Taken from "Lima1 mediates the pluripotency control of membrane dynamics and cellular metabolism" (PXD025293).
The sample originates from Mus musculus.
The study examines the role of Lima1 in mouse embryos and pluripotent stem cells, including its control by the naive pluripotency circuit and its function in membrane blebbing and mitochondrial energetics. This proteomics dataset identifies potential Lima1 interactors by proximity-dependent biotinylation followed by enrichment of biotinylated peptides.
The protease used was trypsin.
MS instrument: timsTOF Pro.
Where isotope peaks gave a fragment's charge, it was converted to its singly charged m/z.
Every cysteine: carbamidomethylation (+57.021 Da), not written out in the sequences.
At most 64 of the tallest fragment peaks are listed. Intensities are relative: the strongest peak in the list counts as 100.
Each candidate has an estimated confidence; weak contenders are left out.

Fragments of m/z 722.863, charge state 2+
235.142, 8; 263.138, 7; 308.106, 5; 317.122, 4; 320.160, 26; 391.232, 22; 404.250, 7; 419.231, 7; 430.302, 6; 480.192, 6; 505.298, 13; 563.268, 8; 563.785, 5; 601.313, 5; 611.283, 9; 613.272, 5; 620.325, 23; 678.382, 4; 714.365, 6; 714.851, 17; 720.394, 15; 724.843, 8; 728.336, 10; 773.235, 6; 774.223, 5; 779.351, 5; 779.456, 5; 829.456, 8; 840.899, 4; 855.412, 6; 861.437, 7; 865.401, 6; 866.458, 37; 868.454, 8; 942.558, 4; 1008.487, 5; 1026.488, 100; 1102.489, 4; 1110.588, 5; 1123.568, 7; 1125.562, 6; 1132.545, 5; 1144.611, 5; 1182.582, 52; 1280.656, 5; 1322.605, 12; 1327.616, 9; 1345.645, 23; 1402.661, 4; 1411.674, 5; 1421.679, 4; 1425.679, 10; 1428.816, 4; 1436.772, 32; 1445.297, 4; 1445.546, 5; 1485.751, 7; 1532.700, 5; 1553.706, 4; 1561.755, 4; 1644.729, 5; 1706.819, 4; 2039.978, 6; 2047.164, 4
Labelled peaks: 404.250 = y4; 505.298 = y5 +T; 620.325 = y6 +D; 866.458 = y8 +FV; 1026.488 = y9 +C; 1125.562 = y10 +V; 1182.582 = y11 +G; 1345.645 = y12 +Y; 263.138 = b2 +VY; 320.160 = b3 +G; 419.231 = b4 +V; 1008.487 = y9-H2O; 235.142 = a2; 391.232 = a4; 308.106 = int CF; 480.192 = int YGVC
Candidate: VYGVCFVDTSLGK (99%)
PTMs: only the fixed ones
Molecular formula: C65H101N15O20S
Share of listed intensity explained: 51%
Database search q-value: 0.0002
From protein: DNA mismatch repair protein Msh6 (Msh6, P54276)
Species: Mus musculus
Measured neutral mass: 1443.711 Da